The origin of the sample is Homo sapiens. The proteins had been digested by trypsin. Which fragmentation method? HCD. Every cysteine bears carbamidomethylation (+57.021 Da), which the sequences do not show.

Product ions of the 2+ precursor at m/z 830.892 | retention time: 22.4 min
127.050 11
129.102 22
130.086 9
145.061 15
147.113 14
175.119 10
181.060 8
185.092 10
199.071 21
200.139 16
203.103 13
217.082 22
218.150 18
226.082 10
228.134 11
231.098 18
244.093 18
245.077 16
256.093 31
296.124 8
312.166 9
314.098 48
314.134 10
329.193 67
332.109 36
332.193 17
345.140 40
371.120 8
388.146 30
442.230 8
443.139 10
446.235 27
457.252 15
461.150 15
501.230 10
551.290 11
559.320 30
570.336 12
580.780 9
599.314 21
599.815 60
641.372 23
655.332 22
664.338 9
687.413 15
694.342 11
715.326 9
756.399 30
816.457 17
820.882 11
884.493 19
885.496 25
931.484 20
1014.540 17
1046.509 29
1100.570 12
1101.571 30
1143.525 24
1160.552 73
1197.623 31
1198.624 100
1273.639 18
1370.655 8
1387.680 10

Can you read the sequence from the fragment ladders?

A precursor at m/z 830.892 with charge 2+ means a neutral mass of 1659.769 Da.

y ions: C-terminus first, starting mass water plus a proton (19.018):
y1 147.113: +128.095 = K
y2 218.150: +71.037 = A
y3 332.193: +114.043 = N
y4 446.235: +114.042 = N
y5 559.320: +113.085 = L/I
y6 687.413: +128.093 = K
y7 816.457: +129.044 = E
y8 931.484: +115.027 = D
y9 1046.509: +115.025 = D
y10 1160.552: +114.043 = N
y11 1273.639: +113.087 = L/I
y12 1387.680: +114.041 = N
The whole peptide (MH+) lies 273.10 above the last y ion, matching possibly C(+57.02) + L/I, or S + W (order not shown)

b fragments, read from the N-terminus, starting with one proton (1.007):
b 145.061: +144.054 = possibly G + S (order not shown)
b 388.146: +243.085 = possibly D + Q, or E + N, or G + W (order not shown)
b 501.230: +113.084 = L/I

Between the cleavages of b 145.061 and y 1387.680, by the precursor mass: 129.04 = E

Putting the steps together: [144.054]ENLNDDEKLNNAK. This is not a full sequence. L = Leu or Ile.

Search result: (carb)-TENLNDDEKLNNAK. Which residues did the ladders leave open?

- (carb)-T: calculated 144.053, observed 144.054
Whole peptide: calculated 1659.770 Da, measured 1659.769.

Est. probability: 0.99
What each peak is: {"147.11": "y1 +K", "218.15": "y2 +A", "332.19": "y3 +N", "446.24": "y4 +N", "559.32": "y5 +L", "687.41": "y6 +K", "816.46": "y7 +E", "931.48": "y8 +D", "1046.51": "y9 +D", "1160.55": "y10 +N", "580.78": "y10++", "1273.64": "y11 +L", "1387.68": "y12 +N", "694.34": "y12++", "145.06": "b1 +(carb)-T", "388.15": "b3 +EN", "501.23": "b4 +L", "129.10": "y1-H2O", "130.09": "y1-NH3", "200.14": "y2-H2O", "1143.53": "y10-NH3", "1370.66": "y12-NH3", "256.09": "b2-H2O", "371.12": "b3-NH3"}